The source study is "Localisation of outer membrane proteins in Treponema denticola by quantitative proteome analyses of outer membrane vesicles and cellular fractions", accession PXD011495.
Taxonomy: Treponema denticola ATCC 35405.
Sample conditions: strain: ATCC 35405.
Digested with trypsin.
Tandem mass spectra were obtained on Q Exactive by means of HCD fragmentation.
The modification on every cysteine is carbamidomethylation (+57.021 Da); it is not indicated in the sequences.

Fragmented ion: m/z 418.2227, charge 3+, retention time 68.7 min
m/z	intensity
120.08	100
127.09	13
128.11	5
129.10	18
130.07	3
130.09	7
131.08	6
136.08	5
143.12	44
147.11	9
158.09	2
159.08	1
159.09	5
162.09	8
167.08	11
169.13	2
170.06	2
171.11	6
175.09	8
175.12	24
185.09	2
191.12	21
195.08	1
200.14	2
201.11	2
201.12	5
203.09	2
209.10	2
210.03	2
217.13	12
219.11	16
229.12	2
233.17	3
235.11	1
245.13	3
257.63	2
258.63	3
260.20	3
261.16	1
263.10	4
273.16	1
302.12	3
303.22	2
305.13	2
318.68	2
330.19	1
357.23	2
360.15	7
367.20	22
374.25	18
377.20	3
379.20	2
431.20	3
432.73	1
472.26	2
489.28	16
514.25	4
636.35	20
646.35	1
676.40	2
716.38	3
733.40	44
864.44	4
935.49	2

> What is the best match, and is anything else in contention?
GLFAMPFDAKR
Confidence in the match: near certain, 99%

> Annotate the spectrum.
y1: 175.12
y2: 303.22
y3: 374.25
y4: 489.28
y5: 636.35
y5²⁺: 318.68
y6: 733.40
y6²⁺: 367.20
y7: 864.44
y7²⁺: 432.73
y8: 935.49
b2: 171.11
y1-NH3: 158.09
y3-NH3: 357.23
y4-NH3: 472.26
y6-NH3: 716.38
a2: 143.12
int. AM-CO: 175.09
int. FA-CO: 191.12
int. AK: 200.14
int. AM: 203.09
int. PF-CO: 217.13
int. FA: 219.11
int. LF-CO: 233.17
int. FD-CO: 235.11
int. PF: 245.13
int. LF: 261.16
int. FD: 263.10
int. PFD: 360.15
int. PFDA: 431.20
imm F: 120.08

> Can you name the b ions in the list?
b2.

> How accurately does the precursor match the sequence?
Referenced to the computed m/z of 418.2217, the error is +2.3 ppm.

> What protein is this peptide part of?
M23/M37 peptidase domain protein (TDE_2189, Q73KM8), residues 181 to 191.